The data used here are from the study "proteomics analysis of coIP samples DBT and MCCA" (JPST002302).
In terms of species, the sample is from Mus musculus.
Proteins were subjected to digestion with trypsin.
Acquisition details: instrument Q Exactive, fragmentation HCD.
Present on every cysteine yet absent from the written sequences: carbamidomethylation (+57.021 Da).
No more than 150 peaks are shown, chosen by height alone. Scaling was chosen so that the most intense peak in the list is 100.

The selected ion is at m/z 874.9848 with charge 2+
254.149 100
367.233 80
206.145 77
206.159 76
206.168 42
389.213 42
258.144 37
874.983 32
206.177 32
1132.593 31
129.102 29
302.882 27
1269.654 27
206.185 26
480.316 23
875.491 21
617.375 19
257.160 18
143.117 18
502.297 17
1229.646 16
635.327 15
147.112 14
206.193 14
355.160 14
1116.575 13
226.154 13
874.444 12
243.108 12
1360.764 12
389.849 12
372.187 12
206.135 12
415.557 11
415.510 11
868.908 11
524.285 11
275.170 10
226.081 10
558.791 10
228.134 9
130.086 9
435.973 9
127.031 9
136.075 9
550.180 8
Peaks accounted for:
y1 147.112
y2 275.170
y3 389.213
y4 502.297
y10 1132.593
y11 1269.654
y11^2 635.327
b2 254.149
b3 367.233
b4 480.316
b5 617.375
b9^2 524.285
b12 1360.764
y1-18 129.102
y1-17 130.086
y2-18 257.160
y2-17 258.144
y3-17 372.187
b10-18 1116.575
b10-18^2 558.791
a2 226.154
p^2 874.983
int IN 228.134
int QN 243.108
p^2 M+1 875.491
Peptide: [Delta:H(2)C(2)]-VQLLHSQNTSLINQK
Confidence: 85%
Lower-ranked matches: something unlisted, 15%
Error: -1.7 ppm | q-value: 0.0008 | Order not shown by the fragments: V1-Q2, S6-T9, S10-L11